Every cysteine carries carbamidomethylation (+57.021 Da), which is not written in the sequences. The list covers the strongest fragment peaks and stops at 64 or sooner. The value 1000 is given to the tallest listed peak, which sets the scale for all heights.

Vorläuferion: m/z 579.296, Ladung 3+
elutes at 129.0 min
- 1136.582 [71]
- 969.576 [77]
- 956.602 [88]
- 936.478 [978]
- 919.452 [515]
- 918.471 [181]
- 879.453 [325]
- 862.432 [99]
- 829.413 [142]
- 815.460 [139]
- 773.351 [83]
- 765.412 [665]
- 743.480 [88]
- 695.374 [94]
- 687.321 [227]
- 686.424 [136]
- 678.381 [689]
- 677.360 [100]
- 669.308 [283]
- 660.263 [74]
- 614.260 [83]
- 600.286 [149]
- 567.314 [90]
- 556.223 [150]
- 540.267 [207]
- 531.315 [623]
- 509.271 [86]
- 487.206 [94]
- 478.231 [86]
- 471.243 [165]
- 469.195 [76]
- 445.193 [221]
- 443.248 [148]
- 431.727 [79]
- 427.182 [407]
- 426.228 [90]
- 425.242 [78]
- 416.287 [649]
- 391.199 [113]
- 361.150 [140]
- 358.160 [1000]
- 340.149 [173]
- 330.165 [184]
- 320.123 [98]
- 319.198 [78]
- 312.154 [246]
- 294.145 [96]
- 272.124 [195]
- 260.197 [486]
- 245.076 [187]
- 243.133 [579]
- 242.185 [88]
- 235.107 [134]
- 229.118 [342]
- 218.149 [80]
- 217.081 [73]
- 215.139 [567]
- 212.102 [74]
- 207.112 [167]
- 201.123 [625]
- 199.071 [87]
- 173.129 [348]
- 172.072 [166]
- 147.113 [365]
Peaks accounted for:
y1 +K 147.11
y2 +L 260.20
y4 +GV 416.29
y5 +D 531.32
y6 +F 678.38
y7 +S 765.41
y8 +N 879.45
y9 +G 936.48
y11 +SI 1136.58
b2 +LE 243.13
b3 +D 358.16
b4 +L 471.24
b5 +E 600.29
b6 +S 687.32
y2-H2O 242.19
y8-NH3 862.43
y9-H2O 918.47
y9-NH3 919.45
b3-H2O 340.15
b6-H2O 669.31
a2 215.14
a3 330.17
a4 443.25
int GN 172.07
int SI-CO 173.13
int ES-H2O 199.07
int SI 201.12
int SF-CO 207.11
int ES 217.08
int DL 229.12
int SF 235.11
int ED 245.08
int DGV 272.12
int FDG 320.12
int DLES 445.19
int EDLE 487.21
Ranking:
1) LEDLESIGNSFDGVLK | very strong, 99%
Mods: none
Formula: C76H122N18O28
Theoretical neutral mass: 1734.8676 Da
Bonds covered: 13 of 15
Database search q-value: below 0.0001
Protein match: Ribonuclease Y 1 (rny1, Q6MNQ3)
Taxon: Bdellovibrio bacteriovorus
Measured neutral mass: 1734.866 Da
Order not fixed by the main ion series: L1-E2, G13-V14
Further peaks fit a co-eluting peptide: VPTPNVSLVDFTFTAK (3+), giving y2 218.15, y3 319.20, b5 509.27, y5 567.31, b7 695.37, y7 829.41

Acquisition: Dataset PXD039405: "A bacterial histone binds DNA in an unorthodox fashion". Sample details: organism: Bdellovibrio bacteriovorus; material: cells; extract: whole cell extract; method: Q Exactive, HCD, 120 min gradient. Peptides were generated by digestion with trypsin. Peptide fragmentation: HCD.